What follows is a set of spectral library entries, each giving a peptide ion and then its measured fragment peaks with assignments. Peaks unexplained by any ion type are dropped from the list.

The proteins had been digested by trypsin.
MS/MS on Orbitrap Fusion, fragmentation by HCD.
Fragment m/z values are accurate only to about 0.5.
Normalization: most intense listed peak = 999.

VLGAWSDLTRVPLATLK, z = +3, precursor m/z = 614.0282
MZ 814.59; int 999; annotation y_15^2+
MZ 185.15; int 444; annotation a_2
MZ 750.53; int 209; annotation y_13^2+
MZ 213.19; int 158; annotation b_2
MZ 870.76; int 110; annotation y_16^2+
MZ 129.07; int 110; annotation y_1-H2O
MZ 786.15; int 108; annotation y_14^2+
MZ 657.53; int 107; annotation y_12^2+
MZ 147.09; int 87; annotation y_1
MZ 159.04; int 81; annotation imm. W
MZ 270.17; int 73; annotation b_3
MZ 556.42; int 58; annotation y_10^2+
MZ 880.57; int 50; annotation y_8-NH3
MZ 260.13; int 41; annotation y_2
MZ 341.18; int 26; annotation b_4
MZ 1313.75; int 24; annotation y_12
Chance of being right: 99%